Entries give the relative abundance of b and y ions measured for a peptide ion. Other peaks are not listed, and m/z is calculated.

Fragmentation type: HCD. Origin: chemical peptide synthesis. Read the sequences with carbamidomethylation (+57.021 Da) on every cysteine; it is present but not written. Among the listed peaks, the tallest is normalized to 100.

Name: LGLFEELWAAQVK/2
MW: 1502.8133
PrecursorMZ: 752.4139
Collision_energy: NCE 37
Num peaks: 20
147.113 27 y(1)+
171.113 52 b(2)+
246.181 43 y(2)+
284.197 67 b(3)+
351.700 1 y(6)++
374.240 37 y(3)+
431.265 3 b(4)+
445.277 97 y(4)+
516.314 99 y(5)+
560.308 3 b(5)+
689.350 9 b(6)+
702.393 100 y(6)+
815.477 46 y(7)+
944.520 46 y(8)+
988.514 2 b(8)+
1059.551 2 b(9)+
1073.563 48 y(9)+
1220.631 27 y(10)+
1333.715 1 y(11)+
1390.737 5 y(12)+

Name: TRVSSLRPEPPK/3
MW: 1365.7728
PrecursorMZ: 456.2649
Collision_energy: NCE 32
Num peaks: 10
147.113 1 y(1)+
244.166 7 y(2)+
341.218 11 y(3)+
400.741 7 b(7)++
449.267 3 b(8)++
505.785 3 y(9)++
513.788 100 b(9)++
531.289 2 b(5)+
555.319 2 y(10)++
562.315 31 b(10)++

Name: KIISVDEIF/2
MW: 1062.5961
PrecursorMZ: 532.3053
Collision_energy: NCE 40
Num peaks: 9
166.086 100 y(1)+
242.186 4 b(2)+
279.170 8 y(2)+
355.270 17 b(3)+
442.302 6 b(4)+
541.371 12 b(5)+
656.398 22 b(6)+
785.440 30 b(7)+
898.524 3 b(8)+

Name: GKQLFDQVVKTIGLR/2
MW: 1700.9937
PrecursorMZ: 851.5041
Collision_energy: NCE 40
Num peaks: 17
175.119 46 y(1)+
186.124 18 b(2)+
288.203 100 y(2)+
314.182 15 b(3)+
345.224 7 y(3)+
409.214 3 b(7)++
458.309 4 y(4)+
559.356 8 y(5)+
574.335 2 b(5)+
687.451 11 y(6)+
786.520 15 y(7)+
885.588 9 y(8)+
1013.647 16 y(9)+
1128.674 15 y(10)+
1275.742 18 y(11)+
1388.826 10 y(12)+
1516.885 2 y(13)+

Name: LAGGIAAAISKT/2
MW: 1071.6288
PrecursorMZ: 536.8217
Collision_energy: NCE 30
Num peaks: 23
120.066 18 y(1)+
185.128 65 b(2)+
242.150 13 b(3)+
248.160 11 y(2)+
299.171 35 b(4)+
335.193 23 y(3)+
387.740 1 y(8)++
412.255 12 b(5)+
416.250 4 y(9)++
448.277 14 y(4)+
477.293 2 b(11)++
483.293 9 b(6)+
519.314 17 y(5)+
554.330 15 b(7)+
590.351 23 y(6)+
625.367 11 b(8)+
661.388 65 y(7)+
738.451 3 b(9)+
774.472 7 y(8)+
825.483 2 b(10)+
831.493 30 y(9)+
888.515 100 y(10)+
959.552 41 y(11)+

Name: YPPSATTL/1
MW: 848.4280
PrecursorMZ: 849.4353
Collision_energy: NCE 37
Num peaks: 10
132.102 1 y(1)+
233.150 9 y(2)+
261.123 49 b(2)+
334.197 3 y(3)+
358.176 8 b(3)+
445.208 6 b(4)+
516.245 7 b(5)+
589.319 32 y(6)+
617.293 2 b(6)+
686.372 100 y(7)+

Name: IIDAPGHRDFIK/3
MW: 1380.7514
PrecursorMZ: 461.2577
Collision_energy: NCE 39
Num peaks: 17
147.113 78 y(1)+
227.175 11 b(2)+
260.197 22 y(2)+
407.265 10 y(3)+
408.230 8 y(6)++
436.741 11 y(7)++
485.267 100 y(8)++
520.785 26 y(9)++
522.292 3 y(4)+
578.299 13 y(10)++
634.841 4 y(11)++
678.393 7 y(5)+
815.452 9 y(6)+
872.474 30 y(7)+
969.526 40 y(8)+
1040.564 7 y(9)+
1155.591 6 y(10)+

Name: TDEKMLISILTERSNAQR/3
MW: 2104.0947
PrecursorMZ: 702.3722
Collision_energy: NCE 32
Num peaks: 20
175.119 11 y(1)+
217.082 24 b(2)+
346.124 11 b(3)+
366.199 5 y(6)++
474.219 5 b(4)+
481.244 3 y(8)++
537.786 4 y(9)++
575.290 3 y(5)+
594.328 6 y(10)++
605.260 12 b(5)+
637.844 46 y(11)++
694.386 59 y(12)++
718.344 6 b(6)+
750.928 79 y(13)++
816.448 100 y(14)++
831.428 2 b(7)+
880.496 21 y(15)++
918.460 1 b(8)+
945.017 10 y(16)++
1002.531 2 y(17)++

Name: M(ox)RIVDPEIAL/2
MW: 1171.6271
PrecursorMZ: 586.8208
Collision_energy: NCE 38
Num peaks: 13
132.102 22 y(1)+
203.139 22 y(2)+
304.144 1 b(2)+
316.165 5 b(5)++
364.692 3 b(6)++
417.228 2 b(3)+
429.213 1 b(7)++
516.296 5 b(4)+
631.323 77 b(5)+
728.376 9 b(6)+
857.419 100 b(7)+
970.503 5 b(8)+
1041.540 1 b(9)+

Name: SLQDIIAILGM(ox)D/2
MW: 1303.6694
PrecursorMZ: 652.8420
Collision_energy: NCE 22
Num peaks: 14
201.123 7 b(2)+
281.080 22 y(2)+
329.182 4 b(3)+
338.102 43 y(3)+
444.209 16 b(4)+
451.186 100 y(4)+
557.293 45 b(5)+
564.270 23 y(5)+
635.307 73 y(6)+
670.377 31 b(6)+
741.414 33 b(7)+
748.391 33 y(7)+
854.498 29 b(8)+
967.582 8 b(9)+

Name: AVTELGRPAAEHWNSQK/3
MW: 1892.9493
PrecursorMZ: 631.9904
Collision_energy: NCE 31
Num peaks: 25
147.113 6 y(1)+
171.113 32 b(2)+
272.160 6 b(3)+
275.171 3 y(2)+
362.203 9 y(3)+
400.196 5 y(6)++
401.203 3 b(4)+
476.246 11 y(4)+
584.281 2 y(10)++
616.823 2 b(12)++
662.326 16 y(5)+
690.842 23 y(12)++
727.410 1 b(7)+
747.384 34 y(13)++
766.884 2 b(14)++
799.385 8 y(6)+
810.400 2 b(15)++
811.905 27 y(14)++
862.429 100 y(15)++
911.963 3 y(16)++
928.427 2 y(7)+
999.464 1 y(8)+
1095.579 4 b(11)+
1167.554 5 y(10)+
1232.638 1 b(12)+

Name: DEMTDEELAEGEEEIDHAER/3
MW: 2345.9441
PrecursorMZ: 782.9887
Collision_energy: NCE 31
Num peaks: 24
175.119 14 y(1)+
245.077 100 b(2)+
304.162 7 y(2)+
375.199 12 y(3)+
376.117 4 b(3)+
477.165 7 b(4)+
512.258 31 y(4)+
592.763 11 y(10)++
627.284 20 y(5)+
657.284 7 y(11)++
692.802 21 y(12)++
740.369 13 y(6)+
749.344 16 y(13)++
813.866 9 y(14)++
869.411 15 y(7)+
878.387 4 y(15)++
935.901 11 y(16)++
986.424 11 y(17)++
998.454 16 y(8)+
1051.945 4 y(18)++
1127.496 6 y(9)+
1184.518 39 y(10)+
1313.560 25 y(11)+
1384.598 27 y(12)+

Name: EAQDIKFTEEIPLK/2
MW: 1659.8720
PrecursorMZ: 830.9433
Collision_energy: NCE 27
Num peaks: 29
147.113 13 y(1)+
260.197 5 y(2)+
329.146 5 b(3)+
357.250 100 y(3)+
444.173 19 b(4)+
470.334 17 y(4)+
552.819 2 y(9)++
557.257 15 b(5)+
596.280 1 b(10)++
599.376 5 y(5)+
609.361 5 y(10)++
652.822 1 b(11)++
666.874 5 y(11)++
685.352 2 b(6)+
701.348 2 b(12)++
728.419 4 y(6)+
730.903 11 y(12)++
766.422 11 y(13)++
829.467 12 y(7)+
832.420 11 b(7)+
933.468 2 b(8)+
976.535 28 y(8)+
1062.510 4 b(9)+
1104.630 22 y(9)+
1191.553 13 b(10)+
1217.714 8 y(10)+
1304.637 21 b(11)+
1332.741 6 y(11)+
1514.774 1 b(13)+

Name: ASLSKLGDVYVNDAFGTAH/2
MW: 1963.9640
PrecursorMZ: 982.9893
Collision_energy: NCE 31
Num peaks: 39
156.077 100 y(1)+
159.076 6 b(2)+
227.114 37 y(2)+
272.160 10 b(3)+
328.162 15 y(3)+
359.193 41 b(4)+
385.183 46 y(4)+
487.287 20 b(5)+
532.251 35 y(5)+
600.372 66 b(6)+
603.289 42 y(6)+
657.393 15 b(7)+
681.849 5 b(13)++
717.367 2 b(14)++
718.315 16 y(7)+
772.420 25 b(8)+
803.897 20 y(15)++
832.358 35 y(8)+
847.413 17 y(16)++
871.488 19 b(9)+
903.955 7 y(17)++
905.455 1 b(18)++
931.427 29 y(9)+
947.471 5 y(18)++
1034.552 10 b(10)+
1094.490 40 y(10)+
1133.620 9 b(11)+
1193.559 26 y(11)+
1247.663 4 b(12)+
1308.585 14 y(12)+
1362.690 7 b(13)+
1365.607 74 y(13)+
1433.727 6 b(14)+
1478.691 38 y(14)+
1580.796 3 b(15)+
1606.786 5 y(15)+
1693.818 3 y(16)+
1738.865 2 b(17)+
1809.902 2 b(18)+